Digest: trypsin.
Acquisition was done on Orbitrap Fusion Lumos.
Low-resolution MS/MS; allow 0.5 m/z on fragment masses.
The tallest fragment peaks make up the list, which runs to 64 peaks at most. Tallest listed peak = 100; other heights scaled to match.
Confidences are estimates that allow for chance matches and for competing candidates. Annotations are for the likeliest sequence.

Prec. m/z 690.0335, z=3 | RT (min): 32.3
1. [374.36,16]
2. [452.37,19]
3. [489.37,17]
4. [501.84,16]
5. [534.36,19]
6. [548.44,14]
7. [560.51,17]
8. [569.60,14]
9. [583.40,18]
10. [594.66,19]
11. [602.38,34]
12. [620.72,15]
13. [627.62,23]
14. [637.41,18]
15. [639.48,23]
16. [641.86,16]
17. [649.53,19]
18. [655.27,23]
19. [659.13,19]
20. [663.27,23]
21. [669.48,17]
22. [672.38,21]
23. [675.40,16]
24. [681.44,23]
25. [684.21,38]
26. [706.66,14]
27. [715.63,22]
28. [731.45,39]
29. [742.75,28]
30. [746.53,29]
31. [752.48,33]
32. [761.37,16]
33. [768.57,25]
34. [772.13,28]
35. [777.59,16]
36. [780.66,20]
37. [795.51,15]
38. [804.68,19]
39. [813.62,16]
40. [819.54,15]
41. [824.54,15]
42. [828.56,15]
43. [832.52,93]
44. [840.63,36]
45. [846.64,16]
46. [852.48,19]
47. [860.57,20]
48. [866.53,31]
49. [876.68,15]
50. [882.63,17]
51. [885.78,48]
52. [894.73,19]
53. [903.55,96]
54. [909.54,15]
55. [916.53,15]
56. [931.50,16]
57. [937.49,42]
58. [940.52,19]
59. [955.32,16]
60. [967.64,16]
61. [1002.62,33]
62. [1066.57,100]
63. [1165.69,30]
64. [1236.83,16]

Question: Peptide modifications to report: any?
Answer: No reportable modification.

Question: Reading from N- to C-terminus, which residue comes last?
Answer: R = arginine.

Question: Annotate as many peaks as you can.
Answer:
374.36	y(3)
452.37	y(8)++
489.37	y(4)
501.84	y(9)++
583.40	b(12)++
602.38	y(5)
639.48	b(6)
659.13	y(13)++
669.48	b(14)++
684.21	precursor-H2O+++
715.63	y(14)++
731.45	y(6)
752.48	b(7)
772.13	y(15)++
832.52	y(7)
840.63	y(16)++
866.53	b(9)
903.55	y(8)
937.49	b(10)
940.52	y(18)++
1002.62	y(9)
1066.57	b(11)
1165.69	b(12)
1236.83	b(13)

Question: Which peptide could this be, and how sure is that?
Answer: GMVTHLIGGAEVATELDAKR
Confidence in the match: 99%

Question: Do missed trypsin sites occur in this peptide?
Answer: Yes: after K19 (1 in all).

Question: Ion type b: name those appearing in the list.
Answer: b6, b7, b9, b10, b11, b12, b13 and b14.

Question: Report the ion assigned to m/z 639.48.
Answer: The peak at m/z 639.48 is b(6): the first 6 residues (GMVTHL), charge 1+.

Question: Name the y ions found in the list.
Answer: y3, y4, y5, y6, y7, y8, y9, y13, y14, y15, y16 and y18.